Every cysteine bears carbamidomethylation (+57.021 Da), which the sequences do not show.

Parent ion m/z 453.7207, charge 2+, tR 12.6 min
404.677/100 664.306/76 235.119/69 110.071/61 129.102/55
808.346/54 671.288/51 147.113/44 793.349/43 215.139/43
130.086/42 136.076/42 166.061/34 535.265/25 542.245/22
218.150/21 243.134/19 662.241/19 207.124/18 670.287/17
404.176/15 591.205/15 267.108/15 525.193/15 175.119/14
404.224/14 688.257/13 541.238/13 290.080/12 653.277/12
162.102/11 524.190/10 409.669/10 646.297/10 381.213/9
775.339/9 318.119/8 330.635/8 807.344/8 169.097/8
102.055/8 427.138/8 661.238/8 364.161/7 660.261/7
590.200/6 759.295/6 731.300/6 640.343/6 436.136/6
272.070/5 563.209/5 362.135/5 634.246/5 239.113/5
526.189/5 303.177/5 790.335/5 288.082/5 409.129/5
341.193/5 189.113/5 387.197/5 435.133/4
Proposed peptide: LEEMTQR (confident)
Modifications: none
Molecular formula: C36H63N11O14S
Precursor error: -0.9 ppm
Explained intensity: 23%
Cleavages seen: 6 of 6
Measured neutral mass: 905.427 Da
Order not fixed by the main ion series: none
Ions assigned: y1+ = 175.119, y2+ = 303.177, y3+ = 404.224, y4+ = 535.265, y5+ = 664.306, y6+ = 793.349, b2+ = 243.134, y3-NH3+ = 387.197, y5-H2O+ = 646.297, y6-H2O+ = 775.339, a2+ = 215.139, int. EMT = 362.135, imm. E = 102.055

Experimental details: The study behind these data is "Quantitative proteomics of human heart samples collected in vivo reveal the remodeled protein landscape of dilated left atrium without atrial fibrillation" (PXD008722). Taxonomy: Homo sapiens. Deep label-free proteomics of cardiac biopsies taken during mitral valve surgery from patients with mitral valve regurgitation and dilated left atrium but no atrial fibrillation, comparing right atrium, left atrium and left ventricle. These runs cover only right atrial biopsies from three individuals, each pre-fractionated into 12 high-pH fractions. The sample: material: right atrium biopsy; clinical group: mitral valve regurgitation; fraction: 9. The protease used was trypsin. MS instrument: Q Exactive | fragmentation: HCD.